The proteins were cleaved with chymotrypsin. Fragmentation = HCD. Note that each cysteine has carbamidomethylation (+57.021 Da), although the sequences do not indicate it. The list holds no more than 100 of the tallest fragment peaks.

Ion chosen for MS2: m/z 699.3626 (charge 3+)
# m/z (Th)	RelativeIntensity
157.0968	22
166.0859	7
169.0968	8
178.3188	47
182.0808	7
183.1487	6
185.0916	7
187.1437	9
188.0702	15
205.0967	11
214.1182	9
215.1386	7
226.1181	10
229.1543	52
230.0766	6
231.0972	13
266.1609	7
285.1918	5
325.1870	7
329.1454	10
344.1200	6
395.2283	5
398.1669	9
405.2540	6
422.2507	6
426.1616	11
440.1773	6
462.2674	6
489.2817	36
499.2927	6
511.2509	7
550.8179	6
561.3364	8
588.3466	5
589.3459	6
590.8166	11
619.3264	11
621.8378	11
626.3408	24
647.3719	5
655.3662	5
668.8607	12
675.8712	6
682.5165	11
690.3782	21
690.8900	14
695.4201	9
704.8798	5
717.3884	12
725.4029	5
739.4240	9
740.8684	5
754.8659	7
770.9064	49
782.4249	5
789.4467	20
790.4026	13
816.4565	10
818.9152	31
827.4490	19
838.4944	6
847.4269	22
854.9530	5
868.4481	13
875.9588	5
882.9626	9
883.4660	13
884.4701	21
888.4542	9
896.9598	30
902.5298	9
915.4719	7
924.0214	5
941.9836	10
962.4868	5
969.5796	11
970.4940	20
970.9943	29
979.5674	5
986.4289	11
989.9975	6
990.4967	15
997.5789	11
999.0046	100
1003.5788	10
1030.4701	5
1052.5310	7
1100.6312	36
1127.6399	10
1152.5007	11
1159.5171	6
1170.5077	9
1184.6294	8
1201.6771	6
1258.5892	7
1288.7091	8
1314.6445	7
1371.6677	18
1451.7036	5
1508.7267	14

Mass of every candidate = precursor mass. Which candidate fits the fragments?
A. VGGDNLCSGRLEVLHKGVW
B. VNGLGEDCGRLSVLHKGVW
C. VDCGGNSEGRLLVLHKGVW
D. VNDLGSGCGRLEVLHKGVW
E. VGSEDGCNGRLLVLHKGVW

The answer is A, VGGDNLCSGRLEVLHKGVW.

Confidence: very high
Ions assigned:
157.0968: b2+
205.0967: y1+
214.1182: b3+
230.0766: internal GGD
285.1918: internal KGV
329.1454: b4+
344.1200: internal GGDN
422.2507: internal HKGV
426.1616: b5-NH3+
489.2817: y4+
626.3408: y5+
647.3719: y11++
690.8900: y12++
739.4240: y6+
770.9064: y13++
827.4490: y14++
838.4944: y7+
868.4481: b16++
875.9588: y15-NH3++
884.4701: y15++
888.4542: b17-NH3++
896.9598: b17++
941.9836: y16++
970.4940: y17++
970.9943: y17++ iso1
989.9975: y18-H2O++
990.4967: y18-NH3++
999.0046: y18++
1258.5892: b12+
Looks chimeric with: TRKVPQVSTPTLVEVSRSL, 3+, precursor 699.74. Ions: y4+ 462.2674, y5+ 561.3364, y6+ 690.3782, y7+ 789.4467, y8+ 902.5298, b9+ 997.5789, y9+ 1003.5788, y10+ 1100.6312, y11+ 1201.6771, y12+ 1288.7091